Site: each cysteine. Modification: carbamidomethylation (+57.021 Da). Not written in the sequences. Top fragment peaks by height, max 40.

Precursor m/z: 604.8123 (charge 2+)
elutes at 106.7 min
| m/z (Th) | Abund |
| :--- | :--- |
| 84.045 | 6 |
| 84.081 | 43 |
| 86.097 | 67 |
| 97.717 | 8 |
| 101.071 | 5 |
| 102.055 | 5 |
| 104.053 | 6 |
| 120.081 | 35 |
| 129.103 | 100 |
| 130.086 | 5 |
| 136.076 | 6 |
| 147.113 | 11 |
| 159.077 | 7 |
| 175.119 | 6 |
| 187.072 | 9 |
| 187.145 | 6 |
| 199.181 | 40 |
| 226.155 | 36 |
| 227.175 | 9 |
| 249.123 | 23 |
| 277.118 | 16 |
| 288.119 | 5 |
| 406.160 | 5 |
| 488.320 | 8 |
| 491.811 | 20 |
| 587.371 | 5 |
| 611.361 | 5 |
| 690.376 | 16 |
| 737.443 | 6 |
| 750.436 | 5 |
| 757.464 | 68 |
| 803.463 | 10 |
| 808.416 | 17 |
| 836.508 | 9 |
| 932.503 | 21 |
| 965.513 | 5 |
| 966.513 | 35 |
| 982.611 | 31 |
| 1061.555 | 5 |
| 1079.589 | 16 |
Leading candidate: FEELSDSLIR (confidence 0.90)
Calculated monoisotopic mass: 1207.6085 Da
Precursor error: +1.3 ppm
Intensity explained: 30%
Matched peaks:
immonium E-H2O 84.045
immonium L/I 86.097
immonium E 102.055
immonium F 120.081
y1 175.119
a2 249.123
b2 277.118
b3 406.160
y4 488.320
y6 690.376
y7 803.463
y8 932.503
y9 1061.555

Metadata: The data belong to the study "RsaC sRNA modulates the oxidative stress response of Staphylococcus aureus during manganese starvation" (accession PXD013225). Taxonomy: Staphylococcus aureus. Sample conditions: material: cytoplasmic proteins; method: label-free nanoLC-MS/MS. The digest was prepared with trypsin.